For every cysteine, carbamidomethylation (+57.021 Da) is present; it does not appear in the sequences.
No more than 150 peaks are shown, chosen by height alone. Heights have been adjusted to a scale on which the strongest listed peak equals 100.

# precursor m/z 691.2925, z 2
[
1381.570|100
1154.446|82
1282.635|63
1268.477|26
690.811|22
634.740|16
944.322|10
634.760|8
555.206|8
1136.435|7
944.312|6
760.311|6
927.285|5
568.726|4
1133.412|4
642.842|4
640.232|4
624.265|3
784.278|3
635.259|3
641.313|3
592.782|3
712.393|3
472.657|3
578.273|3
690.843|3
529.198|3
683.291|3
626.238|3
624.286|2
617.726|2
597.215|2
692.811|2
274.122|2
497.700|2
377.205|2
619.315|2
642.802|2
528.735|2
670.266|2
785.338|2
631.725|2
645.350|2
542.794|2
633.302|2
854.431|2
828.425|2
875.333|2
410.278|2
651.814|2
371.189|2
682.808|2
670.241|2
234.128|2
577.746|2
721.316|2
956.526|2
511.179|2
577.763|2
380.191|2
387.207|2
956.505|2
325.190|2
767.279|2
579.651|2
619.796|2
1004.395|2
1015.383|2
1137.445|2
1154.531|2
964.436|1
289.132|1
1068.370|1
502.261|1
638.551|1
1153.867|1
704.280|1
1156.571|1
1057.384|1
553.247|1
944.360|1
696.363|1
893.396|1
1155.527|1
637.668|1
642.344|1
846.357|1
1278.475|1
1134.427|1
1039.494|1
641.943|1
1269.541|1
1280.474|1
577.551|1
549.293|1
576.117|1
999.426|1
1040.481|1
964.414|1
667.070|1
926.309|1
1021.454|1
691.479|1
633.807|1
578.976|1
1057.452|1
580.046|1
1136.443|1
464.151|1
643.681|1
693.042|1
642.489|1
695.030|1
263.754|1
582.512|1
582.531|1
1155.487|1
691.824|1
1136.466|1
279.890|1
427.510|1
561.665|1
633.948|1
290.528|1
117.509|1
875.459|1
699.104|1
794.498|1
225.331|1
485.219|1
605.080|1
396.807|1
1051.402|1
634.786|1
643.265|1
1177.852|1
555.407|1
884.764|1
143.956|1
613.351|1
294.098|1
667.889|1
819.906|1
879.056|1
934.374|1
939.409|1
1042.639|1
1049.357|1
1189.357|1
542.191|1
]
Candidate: INPICNDHY[Phospho]R
Estimated probability: 0.99
Mods: phosphorylation on Y9
Calculated monoisotopic mass: 1380.5646 Da
Intensity explained: 50%
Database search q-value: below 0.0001
Source protein: Lymphokine-activated killer T-cell-originated protein kinase (PBK, Q96KB5)
Residues: 66-75
Species: Homo sapiens
Fragment assignments:
precursor: 1381.570
y8: 1154.446
y9: 1268.477
y9++: 634.740
y3: 555.206
y8-H2O: 1136.435
y6: 944.312
y6-NH3: 927.285
y8-H2O++: 568.726
y5: 784.278
y6++: 472.657
y7++: 529.198
y9-NH3++: 626.238
y4: 670.241
b3: 325.190
y8-H2O M+1: 1137.445
b8: 964.436
y7: 1057.384
y6-H2O: 926.309
y6-NH3++: 464.151
int NPIC: 485.219

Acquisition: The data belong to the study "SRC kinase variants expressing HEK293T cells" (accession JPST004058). Sample from Homo sapiens. Proteolysis: trypsin.